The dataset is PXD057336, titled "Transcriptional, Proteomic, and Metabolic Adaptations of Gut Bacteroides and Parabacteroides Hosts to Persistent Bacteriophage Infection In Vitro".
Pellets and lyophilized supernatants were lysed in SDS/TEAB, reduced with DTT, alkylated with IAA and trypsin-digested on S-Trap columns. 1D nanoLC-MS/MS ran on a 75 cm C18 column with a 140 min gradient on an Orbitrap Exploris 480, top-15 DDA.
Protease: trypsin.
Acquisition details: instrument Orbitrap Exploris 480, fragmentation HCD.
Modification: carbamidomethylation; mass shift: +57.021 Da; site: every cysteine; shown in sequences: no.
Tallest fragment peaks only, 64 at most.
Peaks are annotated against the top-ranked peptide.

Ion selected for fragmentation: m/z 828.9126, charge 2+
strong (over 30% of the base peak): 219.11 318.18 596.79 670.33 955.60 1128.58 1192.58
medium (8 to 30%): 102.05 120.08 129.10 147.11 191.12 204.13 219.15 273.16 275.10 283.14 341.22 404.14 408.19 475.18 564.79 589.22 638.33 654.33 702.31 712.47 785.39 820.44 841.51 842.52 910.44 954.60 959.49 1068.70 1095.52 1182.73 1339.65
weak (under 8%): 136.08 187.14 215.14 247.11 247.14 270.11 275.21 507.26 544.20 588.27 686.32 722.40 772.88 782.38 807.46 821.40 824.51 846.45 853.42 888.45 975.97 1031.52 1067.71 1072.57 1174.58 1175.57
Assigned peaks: [(147.11, "y1 +K"), (204.13, "y2 +G"), (408.19, "y4 +GM[Oxidation]"), (507.26, "y5 +V"), (654.33, "y6 +F"), (782.38, "y7 +Q"), (853.42, "y8 +A"), (910.44, "y9 +G"), (1095.52, "y11 +GQ"), (1192.58, "y12 +P"), (596.79, "y12²⁺"), (1339.65, "y13 +F"), (670.33, "y13²⁺"), (219.11, "b2 +AF"), (318.18, "b3 +V"), (129.10, "y1-H2O"), (846.45, "y9-CH4SO"), (1031.52, "y11-CH4SO"), (1128.58, "y12-CH4SO"), (564.79, "y12-CH4SO²⁺"), (638.33, "y13-CH4SO²⁺"), (191.12, "a2"), (219.15, "int. FV-CO"), (247.14, "int. FV"), (283.14, "int. PGQ"), (120.08, "imm F")]
Best candidate: AFVFPGQGAQFVGM[Oxidation]GK
Conf.: 99%
Modified residues: oxidation on M14 | Error: -1.4 ppm | Explained intensity: 60% | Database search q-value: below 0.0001 | Precursor neutral mass: 1655.811 Da | Residues the ladder does not order: A1-F2, G6-Q7, G13-M14